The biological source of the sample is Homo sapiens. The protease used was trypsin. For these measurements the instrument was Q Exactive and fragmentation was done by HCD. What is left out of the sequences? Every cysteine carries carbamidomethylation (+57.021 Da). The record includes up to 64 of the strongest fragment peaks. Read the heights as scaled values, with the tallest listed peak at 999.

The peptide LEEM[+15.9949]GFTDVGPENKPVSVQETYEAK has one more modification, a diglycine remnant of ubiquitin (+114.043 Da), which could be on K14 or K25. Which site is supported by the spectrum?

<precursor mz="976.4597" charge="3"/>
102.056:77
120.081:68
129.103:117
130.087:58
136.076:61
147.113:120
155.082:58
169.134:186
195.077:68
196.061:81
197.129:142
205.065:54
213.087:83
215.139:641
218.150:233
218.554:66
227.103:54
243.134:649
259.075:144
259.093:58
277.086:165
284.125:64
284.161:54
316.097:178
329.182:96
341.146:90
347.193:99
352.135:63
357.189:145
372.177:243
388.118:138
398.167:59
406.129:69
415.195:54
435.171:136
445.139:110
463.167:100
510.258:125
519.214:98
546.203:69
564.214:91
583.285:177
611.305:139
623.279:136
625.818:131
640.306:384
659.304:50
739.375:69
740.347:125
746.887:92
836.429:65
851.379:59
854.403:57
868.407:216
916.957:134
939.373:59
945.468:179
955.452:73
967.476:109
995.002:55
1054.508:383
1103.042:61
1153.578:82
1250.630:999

It is on K14, making the peptide LEEM[+15.9949]GFTDVGPENK[+114.0429]PVSVQETYEAK. Take y2 at 218.150, y9 at 1054.508 and y11 at 1250.630: this evidence fits K14 and not K25.

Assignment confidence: 99%
Ions assigned: 102.056 is imm. E, 120.081 is imm. F, 129.103 is y1-H2O, 130.087 is y1-NH3, 136.076 is imm. Y, 147.113 is y1, 155.082 is int GP, 169.134 is int PV-CO, 197.129 is int PV, 205.065 is int M[+15.9949]G, 215.139 is a2, 218.150 is y2, 227.103 is int PE, 243.134 is b2, 259.075 is int EM[+15.9949]-H2O, 259.093 is int EE, 277.086 is int EM[+15.9949], 284.125 is int GPE, 284.161 is int PVS, 329.182 is y3-H2O, 341.146 is int PEN, 347.193 is y3, 352.135 is int M[+15.9949]GF, 357.189 is int NK[+114.0429], 372.177 is b3, 388.118 is int EEM[+15.9949]-H2O, 398.167 is int GPEN, 406.129 is int EEM[+15.9949], 510.258 is y4, 519.214 is b4, 583.285 is int PENK[+114.0429], 611.305 is y5, 625.818 is y11^2, 659.304 is b6-CH4SO, 740.347 is y6, 746.887 is y12^2, 851.379 is y7-NH3, 868.407 is y7, 916.957 is y15^2, 939.373 is b8, 945.468 is y16^2, 967.476 is y8, 995.002 is y17^2, 1054.508 is y9, 1103.042 is y19^2, 1153.578 is y10, 1250.630 is y11